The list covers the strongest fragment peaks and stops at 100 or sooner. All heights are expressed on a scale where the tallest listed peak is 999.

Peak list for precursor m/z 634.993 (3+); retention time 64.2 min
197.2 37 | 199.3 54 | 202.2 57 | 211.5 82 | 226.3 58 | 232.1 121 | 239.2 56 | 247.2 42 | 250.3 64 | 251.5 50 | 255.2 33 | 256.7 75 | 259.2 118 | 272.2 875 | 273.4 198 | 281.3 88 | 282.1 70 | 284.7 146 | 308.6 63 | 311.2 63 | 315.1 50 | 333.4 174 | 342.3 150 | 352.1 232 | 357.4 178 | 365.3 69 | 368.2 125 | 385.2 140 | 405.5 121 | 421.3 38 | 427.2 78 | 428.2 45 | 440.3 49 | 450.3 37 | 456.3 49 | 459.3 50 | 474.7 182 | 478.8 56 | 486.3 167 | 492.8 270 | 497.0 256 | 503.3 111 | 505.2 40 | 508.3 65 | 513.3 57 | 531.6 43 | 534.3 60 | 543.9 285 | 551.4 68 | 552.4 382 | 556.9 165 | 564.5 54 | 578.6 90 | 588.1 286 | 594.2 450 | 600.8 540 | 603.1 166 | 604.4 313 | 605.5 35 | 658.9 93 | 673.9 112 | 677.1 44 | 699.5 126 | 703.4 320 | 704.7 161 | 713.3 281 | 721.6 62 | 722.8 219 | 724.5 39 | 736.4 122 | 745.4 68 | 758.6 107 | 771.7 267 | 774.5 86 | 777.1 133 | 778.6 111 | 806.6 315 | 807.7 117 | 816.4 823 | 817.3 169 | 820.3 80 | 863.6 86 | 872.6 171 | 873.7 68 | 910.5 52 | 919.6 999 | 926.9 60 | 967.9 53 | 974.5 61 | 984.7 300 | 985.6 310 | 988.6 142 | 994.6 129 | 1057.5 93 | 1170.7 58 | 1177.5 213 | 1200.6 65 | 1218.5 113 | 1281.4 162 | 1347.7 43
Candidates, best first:
1. VRGFW[Dioxidation]AGLPLAVC[Carbamidomethyl]GDPR	0.80
Observed mass: 1901.957 Da
Identified fragments: b2-NH3 at 239.2 | y2-NH3 at 255.2 | y2 at 272.2 | y9 2+ at 492.8 | b11 2+ at 600.8 | y5 at 604.4 | y5 M+1 at 605.5 | y6 at 703.4 | y13 2+ at 722.8 | y7 at 774.5 | b7 at 806.6 | b7 M+1 at 807.7 | b15 2+ at 816.4 | b8 at 919.6 | y9 at 984.7 | b11 at 1200.6

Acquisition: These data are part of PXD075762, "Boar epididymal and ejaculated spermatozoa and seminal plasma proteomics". The sample was sourced from Sus scrofa domesticus. Conditions of this sample: strain: Pietrain; material: ejaculated spermatozoa; health: mature fertile; fraction: gel band 17; extract: SDS extraction, SDS-PAGE in-gel tryptic digest. Digest: trypsin. Acquisition details: instrument LTQ Orbitrap Velos, fragmentation CID. Expect fragment mass errors of up to 0.5 m/z.